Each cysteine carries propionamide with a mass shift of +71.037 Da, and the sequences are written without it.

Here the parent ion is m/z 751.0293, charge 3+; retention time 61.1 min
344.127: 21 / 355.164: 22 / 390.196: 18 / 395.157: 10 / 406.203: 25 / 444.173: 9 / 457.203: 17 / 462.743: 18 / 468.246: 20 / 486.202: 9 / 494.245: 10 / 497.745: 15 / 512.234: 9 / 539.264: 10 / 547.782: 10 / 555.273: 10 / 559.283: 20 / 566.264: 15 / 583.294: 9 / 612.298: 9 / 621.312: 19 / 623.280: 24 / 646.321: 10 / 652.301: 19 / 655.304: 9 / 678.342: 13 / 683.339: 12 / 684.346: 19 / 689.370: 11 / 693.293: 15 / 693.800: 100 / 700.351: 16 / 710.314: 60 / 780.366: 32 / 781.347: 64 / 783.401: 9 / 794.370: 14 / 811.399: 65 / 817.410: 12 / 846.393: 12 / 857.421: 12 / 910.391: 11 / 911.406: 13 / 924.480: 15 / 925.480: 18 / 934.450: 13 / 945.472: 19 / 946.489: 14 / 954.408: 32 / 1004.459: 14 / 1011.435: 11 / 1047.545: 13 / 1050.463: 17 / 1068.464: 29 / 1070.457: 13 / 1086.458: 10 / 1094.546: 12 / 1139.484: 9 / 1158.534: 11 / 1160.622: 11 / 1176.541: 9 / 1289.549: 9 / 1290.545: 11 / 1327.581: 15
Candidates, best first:
1. PAADLSQQISTAGTEASGTGNM(ox)K (0.99)
Mods: oxidation on M22 | Mass error: +10.1 ppm | Share of listed intensity explained: 43% | Stretches of unproven order: P1-D4, S10-T11, T19-K23
Annotation: y5 566.264, y6 +G 623.280, y7 +S 710.314, y8 +A 781.347, y9 +E 910.391, y10 +T 1011.435, y11 +G 1068.464, y12 +A 1139.484, y14 +ST 1327.581, b4 355.164, b5 +L 468.246, b6 +S 555.273, b7 +Q 683.339, b8 +Q 811.399, b9 +I 924.480, y6-CH4SO 559.283, y7-NH3 693.293, y9-CH4SO 846.393, y11-CH4SO 1004.459, y11-H2O 1050.463, b8-NH3 794.370, b11-H2O 1094.546, a8 783.401

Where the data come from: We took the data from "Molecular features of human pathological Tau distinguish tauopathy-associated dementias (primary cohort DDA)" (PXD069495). Sample origin: Homo sapiens. Experimental condition: material: cerebral cortex; clinical group: Alzheimer disease; extract: sarkosyl-insoluble fraction. Digested with trypsin. For these measurements the instrument was timsTOF Pro.